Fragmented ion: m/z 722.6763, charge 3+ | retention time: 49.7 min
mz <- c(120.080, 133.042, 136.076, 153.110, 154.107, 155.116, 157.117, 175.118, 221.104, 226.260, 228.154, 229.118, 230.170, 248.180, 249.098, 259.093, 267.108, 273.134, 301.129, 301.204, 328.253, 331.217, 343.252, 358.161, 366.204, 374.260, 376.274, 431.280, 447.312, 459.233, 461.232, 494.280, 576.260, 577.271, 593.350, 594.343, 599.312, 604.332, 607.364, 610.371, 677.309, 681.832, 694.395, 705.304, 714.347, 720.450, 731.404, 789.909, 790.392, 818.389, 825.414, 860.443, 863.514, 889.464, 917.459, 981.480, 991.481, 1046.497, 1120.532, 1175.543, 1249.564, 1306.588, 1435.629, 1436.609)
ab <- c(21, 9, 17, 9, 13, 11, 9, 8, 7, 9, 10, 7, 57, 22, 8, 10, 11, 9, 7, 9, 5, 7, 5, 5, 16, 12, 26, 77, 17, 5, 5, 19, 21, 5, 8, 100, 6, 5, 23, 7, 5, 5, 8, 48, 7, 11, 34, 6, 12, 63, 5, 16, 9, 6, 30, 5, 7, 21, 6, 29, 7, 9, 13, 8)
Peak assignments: imm(C(cam)) at 133.042; imm(Y) at 136.076; intact tag at 230.170; b1 at 301.204; internal DEL at 358.161; y1 at 376.274; b2 at 461.232; b3 at 576.260; a4 at 677.309; b4 at 705.304; y4-18 at 731.404; a5 at 790.392; b5 at 818.389; y5 at 860.443; a6 at 889.464; b6 at 917.459; y6 at 991.481; b7 at 1046.497; y7 at 1120.532; b8 at 1175.543; y8 at 1249.564; b9 at 1306.588
Suggested sequence: [+229.1629]-AC[+57.0215]DELVEEME[-18.0106]H[+15.9949]YGK[+229.1629] (prob. 80%) or [+229.1629]-AC[+57.0215]DELVEEM[+15.9949]E[-18.0106]HYGK[+229.1629] (prob. 10%)
Protein match: Procollagen-lysine,2-oxoglutarate 5-dioxygenase 2 (PLOD2, O00469); Taxon: Homo sapiens; Observed mass: 2165.007 Da

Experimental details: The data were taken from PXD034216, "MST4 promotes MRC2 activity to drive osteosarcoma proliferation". The sample derives from Homo sapiens. Experimental condition: strain: SaOS-2; material: osteosarcoma cells; tmt mix: MST4 overexpression and empty vector control, three replicates each. The proteins had been digested by trypsin. The mass spectrometer used was Orbitrap Fusion, with HCD as the fragmentation method.